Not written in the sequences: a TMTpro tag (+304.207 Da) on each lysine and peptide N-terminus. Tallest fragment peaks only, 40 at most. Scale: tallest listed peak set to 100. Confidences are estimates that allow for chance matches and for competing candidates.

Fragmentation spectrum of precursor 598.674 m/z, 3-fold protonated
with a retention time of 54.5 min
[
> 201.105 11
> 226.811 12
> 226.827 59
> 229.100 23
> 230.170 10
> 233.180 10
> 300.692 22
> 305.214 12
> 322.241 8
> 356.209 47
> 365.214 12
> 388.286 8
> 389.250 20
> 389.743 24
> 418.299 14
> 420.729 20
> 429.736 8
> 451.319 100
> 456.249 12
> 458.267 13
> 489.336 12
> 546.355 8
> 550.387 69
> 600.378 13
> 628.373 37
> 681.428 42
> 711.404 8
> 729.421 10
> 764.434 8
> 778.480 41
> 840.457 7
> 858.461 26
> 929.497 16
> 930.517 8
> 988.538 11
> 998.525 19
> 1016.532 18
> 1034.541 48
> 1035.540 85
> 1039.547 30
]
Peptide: H(ox)AVTEASPMVK (90%)
Formula: C66[13C]14H134N16[15N]4O23S
Matched intensity: 62%
Bonds covered: 9 of 10
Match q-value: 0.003
Residues the ladder does not order: A2-V3
Assigned peaks:
201.105  int PM-CO
229.100  int PM
305.214  tag ion
356.209  b4-H2O^2+
365.214  b4^2+
389.743  y4^2+
420.729  b5-H2O^2+
429.736  b5^2+
451.319  y1
456.249  b6-H2O^2+
458.267  b1
550.387  y2
600.378  a3
628.373  b3
681.428  y3
711.404  b4-H2O
729.421  b4
778.480  y4
840.457  b5-H2O
858.461  b5
929.497  b6
988.538  a7
998.525  b7-H2O
1016.532  b7

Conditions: The digestion used trypsin. The data come from Orbitrap Fusion Lumos.